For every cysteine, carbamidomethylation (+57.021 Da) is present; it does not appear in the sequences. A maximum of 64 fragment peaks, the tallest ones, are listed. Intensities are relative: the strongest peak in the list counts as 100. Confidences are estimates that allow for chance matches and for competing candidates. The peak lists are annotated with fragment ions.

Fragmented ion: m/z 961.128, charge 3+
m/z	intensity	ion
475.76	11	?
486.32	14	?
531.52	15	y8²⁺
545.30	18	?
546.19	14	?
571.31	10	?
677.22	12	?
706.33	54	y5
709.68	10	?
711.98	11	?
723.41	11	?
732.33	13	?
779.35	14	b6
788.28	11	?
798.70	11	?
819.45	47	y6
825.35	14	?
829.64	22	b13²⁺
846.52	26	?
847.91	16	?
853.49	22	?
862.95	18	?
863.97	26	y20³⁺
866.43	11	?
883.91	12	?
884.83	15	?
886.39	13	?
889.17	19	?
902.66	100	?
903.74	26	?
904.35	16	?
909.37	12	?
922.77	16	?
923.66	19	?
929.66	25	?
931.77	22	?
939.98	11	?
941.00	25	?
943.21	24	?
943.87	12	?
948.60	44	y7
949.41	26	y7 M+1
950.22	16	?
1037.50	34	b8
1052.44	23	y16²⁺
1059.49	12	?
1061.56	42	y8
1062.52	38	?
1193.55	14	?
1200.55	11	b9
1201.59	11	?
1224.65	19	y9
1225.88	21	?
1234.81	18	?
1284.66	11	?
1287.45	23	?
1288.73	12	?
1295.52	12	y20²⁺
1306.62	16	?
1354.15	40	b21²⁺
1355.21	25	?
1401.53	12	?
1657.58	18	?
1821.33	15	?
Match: YETTRQEEYSLQEYLELCKQDR (confidence 0.99)
PTMs: only the fixed ones
Cleavages seen: 10 of 21
Order taken from the database: Y1-E2, T3-Q6, S10-E13, C18-D21

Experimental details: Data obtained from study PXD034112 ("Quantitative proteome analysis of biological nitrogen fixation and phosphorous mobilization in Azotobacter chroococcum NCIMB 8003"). Label-free quantitative proteomics of the free-living diazotroph Azotobacter chroococcum grown under nitrogen-fixing (diazotrophic) and/or phosphorus-mobilizing conditions. Cells were sampled at matched growth and consumption rates to compare proteome changes between conditions. The dataset was later reanalysed to test how statistical methods affect functional enrichment. Cells washed in phosphate buffer, sonicated, proteins precipitated with 2D Clean-Up kit, resuspended in urea buffer; label-free LC-MS/MS on Orbitrap Fusion. Conditions of this sample: organism: Azotobacter chroococcum; strain: NCIMB 8003; material: cells. Protease used: trypsin. Measured on Orbitrap Fusion (CID). Expect fragment mass errors of up to 0.5 m/z.